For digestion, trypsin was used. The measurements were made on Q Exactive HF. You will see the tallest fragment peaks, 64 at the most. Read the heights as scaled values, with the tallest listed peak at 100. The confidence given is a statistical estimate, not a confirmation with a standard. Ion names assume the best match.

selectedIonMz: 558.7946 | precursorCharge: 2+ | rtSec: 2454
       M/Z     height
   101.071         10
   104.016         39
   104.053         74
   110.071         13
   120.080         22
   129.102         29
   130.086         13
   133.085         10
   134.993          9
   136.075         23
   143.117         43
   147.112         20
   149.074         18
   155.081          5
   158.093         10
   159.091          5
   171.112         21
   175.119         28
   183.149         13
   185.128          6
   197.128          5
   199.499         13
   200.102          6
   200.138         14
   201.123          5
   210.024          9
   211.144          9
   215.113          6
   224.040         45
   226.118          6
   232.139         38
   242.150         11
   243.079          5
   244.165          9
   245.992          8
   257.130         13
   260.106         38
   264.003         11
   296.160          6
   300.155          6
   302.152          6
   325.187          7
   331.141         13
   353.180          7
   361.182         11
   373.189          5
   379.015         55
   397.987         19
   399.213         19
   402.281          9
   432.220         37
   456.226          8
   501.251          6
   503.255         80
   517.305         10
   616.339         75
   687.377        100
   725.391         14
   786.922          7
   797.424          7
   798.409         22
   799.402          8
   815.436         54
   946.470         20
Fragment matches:
175.12 y1
232.14 y2
361.18 y3
432.22 y4
503.26 y5
616.34 y6
687.38 y7
815.44 y8
946.47 y9
171.11 b2
302.15 b3
501.25 b5
158.09 y1-NH3
215.11 y2-NH3
797.42 y8-H2O
798.41 y8-NH3
399.21 y8-H2O 2+
143.12 a2
185.13 internal AL
200.10 internal QA
260.11 internal MQ
331.14 internal MQA
373.19 internal LMQ
101.07 immonium Q
104.05 immonium M
Rank 1: GLMQALAAEGR, probability 99%
Modified residues: none; Elemental formula: C46H81N15O15S; Monoisotopic mass: 1115.5757 Da; Share of listed intensity explained: 58%; Bond coverage: 9 of 10; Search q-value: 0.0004; Observed mass: 1115.575 Da